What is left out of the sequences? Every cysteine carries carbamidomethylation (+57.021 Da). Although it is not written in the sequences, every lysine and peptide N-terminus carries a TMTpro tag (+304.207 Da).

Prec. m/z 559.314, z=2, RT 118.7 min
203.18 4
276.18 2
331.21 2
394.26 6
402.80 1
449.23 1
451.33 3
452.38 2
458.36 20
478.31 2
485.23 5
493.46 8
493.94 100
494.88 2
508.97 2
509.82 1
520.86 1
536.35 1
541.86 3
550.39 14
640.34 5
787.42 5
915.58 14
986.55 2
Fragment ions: -
Candidate sequences: no confident match

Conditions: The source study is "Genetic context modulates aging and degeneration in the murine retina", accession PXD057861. Organism(s): Mus musculus. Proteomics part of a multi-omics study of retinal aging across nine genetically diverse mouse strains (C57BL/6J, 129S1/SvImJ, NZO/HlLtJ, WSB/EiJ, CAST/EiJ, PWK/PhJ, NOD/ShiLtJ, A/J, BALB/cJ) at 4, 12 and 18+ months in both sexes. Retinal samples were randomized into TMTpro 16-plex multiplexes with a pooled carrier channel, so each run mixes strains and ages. Experimental condition: material: retina; mixed conditions: nine mouse strains at 4, 12 and 18 months, both sexes, plus pooled carrier channel. The digesting enzyme was trypsin. For these measurements the instrument was Orbitrap Eclipse and fragmentation was done by CID. Fragment tolerance: 0.5 m/z.